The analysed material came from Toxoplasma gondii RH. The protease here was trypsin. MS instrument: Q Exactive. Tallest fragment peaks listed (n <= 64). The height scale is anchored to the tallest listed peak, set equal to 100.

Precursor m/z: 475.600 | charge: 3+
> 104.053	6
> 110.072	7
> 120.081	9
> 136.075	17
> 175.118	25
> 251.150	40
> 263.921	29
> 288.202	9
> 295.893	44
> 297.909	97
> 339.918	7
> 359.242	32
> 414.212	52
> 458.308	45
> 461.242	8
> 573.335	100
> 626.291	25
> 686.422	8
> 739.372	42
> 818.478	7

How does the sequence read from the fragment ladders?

The precursor sits at m/z 475.600 with charge 3+, so the neutral mass is 1423.778 Da.

From the C-terminus, the y series, with water plus one proton (19.018) as its origin:
y1 175.118: +156.100 = R
y2 288.202: +113.084 = L/I
y3 359.242: +71.040 = A
y4 458.308: +99.066 = V
y5 573.335: +115.027 = D
y6 686.422: +113.087 = L/I
From the last y ion to the whole peptide (MH+): 738.36 = residues not identified by this step

Beginning at a proton (1.007), read the b ions from the N-terminus:
b2 251.150: +250.143 = maybe H + L/I; order not shown
b3 414.212: +163.062 = Y
b5 626.291: +212.079 = maybe D + P; order not shown
b6 739.372: +113.081 = L/I

Putting the steps together: [gap 250.143]Y[gap 212.079]LLDVALR. This is not a full sequence. L is written for L/I.

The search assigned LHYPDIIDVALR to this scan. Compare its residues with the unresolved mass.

250.143: LH, 250.143 by calculation
212.079: PD, 212.080 by calculation
The peptide's calculated mass is 1423.782 Da.

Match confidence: near certain, 99%
Peaks accounted for: 110.072 H immonium, 136.075 Y immonium, 175.118 y(1), 251.150 b(2), 288.202 y(2), 359.242 y(3), 414.212 b(3), 458.308 y(4), 573.335 y(5), 626.291 b(5), 686.422 y(6), 739.372 b(6)